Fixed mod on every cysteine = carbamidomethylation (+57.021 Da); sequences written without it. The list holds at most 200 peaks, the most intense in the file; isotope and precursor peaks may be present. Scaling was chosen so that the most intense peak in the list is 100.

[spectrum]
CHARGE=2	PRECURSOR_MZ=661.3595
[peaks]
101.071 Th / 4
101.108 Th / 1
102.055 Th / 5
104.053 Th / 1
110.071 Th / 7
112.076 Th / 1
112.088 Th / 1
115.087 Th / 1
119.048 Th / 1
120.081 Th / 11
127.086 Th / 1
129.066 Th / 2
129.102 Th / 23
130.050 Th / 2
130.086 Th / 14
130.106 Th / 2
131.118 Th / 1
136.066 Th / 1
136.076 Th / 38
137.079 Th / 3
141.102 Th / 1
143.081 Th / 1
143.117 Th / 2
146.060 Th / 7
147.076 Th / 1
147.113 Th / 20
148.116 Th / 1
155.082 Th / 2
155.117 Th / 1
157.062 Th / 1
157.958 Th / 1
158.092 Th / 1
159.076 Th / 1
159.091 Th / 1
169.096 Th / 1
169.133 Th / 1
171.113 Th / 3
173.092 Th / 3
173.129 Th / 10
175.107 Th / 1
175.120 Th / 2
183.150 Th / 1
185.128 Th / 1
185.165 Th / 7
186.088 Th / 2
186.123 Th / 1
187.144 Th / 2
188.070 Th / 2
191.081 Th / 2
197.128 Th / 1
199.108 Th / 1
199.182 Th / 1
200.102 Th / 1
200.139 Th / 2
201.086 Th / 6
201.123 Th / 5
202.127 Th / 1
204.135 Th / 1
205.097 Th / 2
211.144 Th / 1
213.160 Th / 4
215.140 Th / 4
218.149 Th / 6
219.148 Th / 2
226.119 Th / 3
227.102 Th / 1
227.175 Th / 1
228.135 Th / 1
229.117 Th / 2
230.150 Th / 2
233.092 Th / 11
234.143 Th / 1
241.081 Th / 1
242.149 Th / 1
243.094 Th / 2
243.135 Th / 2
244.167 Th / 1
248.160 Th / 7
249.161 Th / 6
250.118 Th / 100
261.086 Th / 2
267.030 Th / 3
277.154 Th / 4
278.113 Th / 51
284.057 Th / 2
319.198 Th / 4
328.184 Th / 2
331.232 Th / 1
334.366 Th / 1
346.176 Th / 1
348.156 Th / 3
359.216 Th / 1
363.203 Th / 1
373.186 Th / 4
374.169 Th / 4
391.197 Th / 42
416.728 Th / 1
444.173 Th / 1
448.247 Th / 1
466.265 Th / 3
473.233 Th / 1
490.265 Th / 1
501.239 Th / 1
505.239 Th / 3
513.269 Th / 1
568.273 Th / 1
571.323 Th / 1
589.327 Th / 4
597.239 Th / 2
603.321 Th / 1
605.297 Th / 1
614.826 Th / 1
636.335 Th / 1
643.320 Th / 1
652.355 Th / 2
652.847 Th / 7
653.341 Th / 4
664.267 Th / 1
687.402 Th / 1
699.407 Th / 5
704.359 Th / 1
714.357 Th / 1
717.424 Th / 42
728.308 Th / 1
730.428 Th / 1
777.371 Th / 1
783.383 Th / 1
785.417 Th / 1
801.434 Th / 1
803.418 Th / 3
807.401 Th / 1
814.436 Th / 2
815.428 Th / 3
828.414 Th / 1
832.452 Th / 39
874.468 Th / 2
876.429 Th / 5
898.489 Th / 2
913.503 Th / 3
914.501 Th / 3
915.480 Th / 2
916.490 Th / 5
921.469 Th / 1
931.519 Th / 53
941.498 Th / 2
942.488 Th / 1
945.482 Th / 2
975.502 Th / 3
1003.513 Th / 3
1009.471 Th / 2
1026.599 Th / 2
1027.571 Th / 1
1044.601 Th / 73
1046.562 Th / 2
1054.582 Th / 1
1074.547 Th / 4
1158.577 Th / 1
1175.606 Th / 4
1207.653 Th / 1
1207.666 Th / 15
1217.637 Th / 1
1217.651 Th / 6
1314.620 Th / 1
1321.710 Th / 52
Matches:
- NYLVDLREATK 99%
Mods: none | Elemental formula: C58H96N16O19 | Monoisotopic mass: 1320.7038 Da | Mass error: +0.5 ppm | Share of listed intensity explained: 77% | Bonds covered: 8 of 10 | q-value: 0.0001 | Source protein: Titin isoform X1 (ttn.2, A0AC58GHF7) | Protein positions: 25009-25019 | Taxon: Danio rerio | Neutral mass: 1320.704 Da
Matched peaks:
ion	m/z
K immonium	101.108
E immonium	102.055
R-NH3 immonium	112.088
y1-H2O+	129.102
y1-NH3+	130.086
y1-H2O+ 13C	130.106
Y immonium	136.076
Y immonium 13C	137.079
y1+	147.113
y1+ 13C	148.116
int(AT-H2O)	155.082
int(AT)	173.092
int(LV-CO)	185.165
int(EA)	201.086
int(DL-CO)	201.123
int(DL-CO) 13C	202.127
int(LV)	213.160
int(DL)	229.117
y2-H2O+	230.150
y2+	248.160
int(YL-CO)	249.161
a2+	250.118
b2-NH3+	261.086
int(YL)	277.154
b2+	278.113
y3+	319.198
int(LVD)	328.184
y6++	359.216
a3+	363.203
b3-H2O+	373.186
b3-NH3+	374.169
b3+	391.197
y7++	416.728
y8++	466.265
b4+	490.265
b5+	605.297
precursor-H2O++	652.355
precursor-NH3++	652.847
y6-H2O+	699.407
y6+	717.424
y7-H2O+	814.436
y7-NH3+	815.428
y7+	832.452
y8-H2O+	913.503
y8-NH3+	914.501
y8+	931.519
b8+	1003.513
y9-H2O+	1026.599
y9-NH3+	1027.571
y9+	1044.601
a9+	1046.562
b9+	1074.547
b10-NH3+	1158.577
b10+	1175.606
y10+	1207.666
precursor+	1321.710

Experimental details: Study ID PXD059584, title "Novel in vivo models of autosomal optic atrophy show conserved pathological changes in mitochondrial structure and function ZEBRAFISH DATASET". This sample is of Danio rerio origin. Sample details: material: larval heads. The digest was prepared with trypsin. The instrument was Q Exactive. Where isotope peaks gave a fragment's charge, it was converted to its singly charged m/z.